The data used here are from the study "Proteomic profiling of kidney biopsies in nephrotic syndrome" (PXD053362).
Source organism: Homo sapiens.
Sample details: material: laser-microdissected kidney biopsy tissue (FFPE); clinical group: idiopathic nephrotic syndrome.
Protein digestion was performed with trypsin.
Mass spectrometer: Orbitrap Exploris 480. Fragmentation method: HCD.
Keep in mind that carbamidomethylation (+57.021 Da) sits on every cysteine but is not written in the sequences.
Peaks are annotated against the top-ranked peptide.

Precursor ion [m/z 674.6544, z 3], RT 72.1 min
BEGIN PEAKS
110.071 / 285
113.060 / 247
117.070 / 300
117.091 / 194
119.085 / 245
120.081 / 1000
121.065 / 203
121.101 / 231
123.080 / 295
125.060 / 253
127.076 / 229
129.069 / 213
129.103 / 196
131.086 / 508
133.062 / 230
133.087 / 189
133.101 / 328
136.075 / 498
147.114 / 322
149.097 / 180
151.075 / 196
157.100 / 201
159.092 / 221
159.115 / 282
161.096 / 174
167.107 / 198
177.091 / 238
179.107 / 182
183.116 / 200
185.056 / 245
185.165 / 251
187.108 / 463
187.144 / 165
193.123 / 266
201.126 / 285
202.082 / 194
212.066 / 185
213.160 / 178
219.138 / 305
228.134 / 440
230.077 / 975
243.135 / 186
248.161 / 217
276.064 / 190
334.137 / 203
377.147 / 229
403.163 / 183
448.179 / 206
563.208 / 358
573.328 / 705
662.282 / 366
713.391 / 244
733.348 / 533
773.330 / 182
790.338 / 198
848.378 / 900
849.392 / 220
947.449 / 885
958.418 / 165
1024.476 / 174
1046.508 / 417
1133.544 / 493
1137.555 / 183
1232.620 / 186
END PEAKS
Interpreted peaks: 147.11 (y1 +K); 248.16 (y2 +T); 573.33 (y5 +PDL); 733.35 (y6 +C); 848.38 (y7 +D); 947.45 (y8 +V); 1046.51 (y9 +V); 1133.54 (y10 +S); 1232.62 (y11 +V); 230.08 (b2 +DN); 377.15 (b3 +F); 448.18 (b4 +A); 563.21 (b5 +D); 662.28 (b6 +V); 790.34 (b7 +Q); 129.10 (y1-H2O); 212.07 (b2-H2O); 958.42 (b9-H2O); 202.08 (a2); 187.11 (int. VS); 228.13 (int. VQ); 276.06 (int. DC); 334.14 (int. FAD); 120.08 (F immonium)
Leading candidate: DNFADVQVSVVDCPDLTK
Match confidence: confident
Modifications: only the fixed ones | Elemental formula: C86H136N22O32S | Calculated monoisotopic mass: 2020.9412 Da | Bond coverage: 14 of 17 | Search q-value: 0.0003 | Source protein: Ester hydrolase C11orf54 (C11orf54, Q9H0W9) | Protein positions: 26-43 | Neutral mass: 2020.941 Da